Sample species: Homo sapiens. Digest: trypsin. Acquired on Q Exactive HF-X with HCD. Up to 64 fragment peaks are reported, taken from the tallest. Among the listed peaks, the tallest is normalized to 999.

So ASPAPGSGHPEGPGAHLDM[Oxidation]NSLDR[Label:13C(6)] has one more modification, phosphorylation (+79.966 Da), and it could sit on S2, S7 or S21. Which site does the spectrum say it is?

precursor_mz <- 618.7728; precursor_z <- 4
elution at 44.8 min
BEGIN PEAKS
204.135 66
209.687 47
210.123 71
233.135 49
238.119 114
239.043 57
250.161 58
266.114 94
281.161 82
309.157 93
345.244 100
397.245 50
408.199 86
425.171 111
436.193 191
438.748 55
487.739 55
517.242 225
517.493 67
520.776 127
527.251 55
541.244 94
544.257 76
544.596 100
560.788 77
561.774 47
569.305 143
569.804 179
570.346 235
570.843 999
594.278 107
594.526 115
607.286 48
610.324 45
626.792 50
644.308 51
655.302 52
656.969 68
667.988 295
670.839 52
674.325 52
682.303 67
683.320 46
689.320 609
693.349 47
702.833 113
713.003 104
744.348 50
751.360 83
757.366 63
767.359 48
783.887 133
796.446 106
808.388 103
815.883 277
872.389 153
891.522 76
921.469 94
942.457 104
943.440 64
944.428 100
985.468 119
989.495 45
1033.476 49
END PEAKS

The modified residue is S2: AS[Phospho]PAPGSGHPEGPGAHLDM[Oxidation]NSLDR[Label:13C(6)]. Placement on S2 fits y19^3+ at 656.969, y20^3+ at 689.320 and y21^3+ at 713.003; placement on S7 does not. The modification must be on S2, not on S21, to fit y20^3+ at 689.320, y15^2+ at 815.883 and y7 at 872.389.

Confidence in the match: 0.98
Peak labels: b3-H3PO4 at 238.119 | b2 at 239.043 | b4-H3PO4 at 309.157 | internal PGSGH at 436.193 | y15^3+ at 544.257 | y15^3+ isotope at 544.596 | y9^2+ at 561.774 | parent-H3PO4^4+ at 594.278 | parent-H3PO4^4+ isotope at 594.526 | b8-H3PO4 at 607.286 | y5 at 610.324 | b15-H3PO4^2+ at 626.792 | y19^3+ at 656.969 | y13-CH4SO^2+ at 670.839 | y12^2+ at 674.325 | y20^3+ at 689.320 | y13^2+ at 702.833 | y21^3+ at 713.003 | b9-H3PO4 at 744.348 | y6 at 757.366 | y14^2+ at 767.359 | y15-CH4SO^2+ at 783.887 | y7-CH4SO at 808.388 | y15^2+ at 815.883 | y7 at 872.389 | y8-CH4SO at 921.469 | y8 at 985.468 | y20^2+ at 1033.476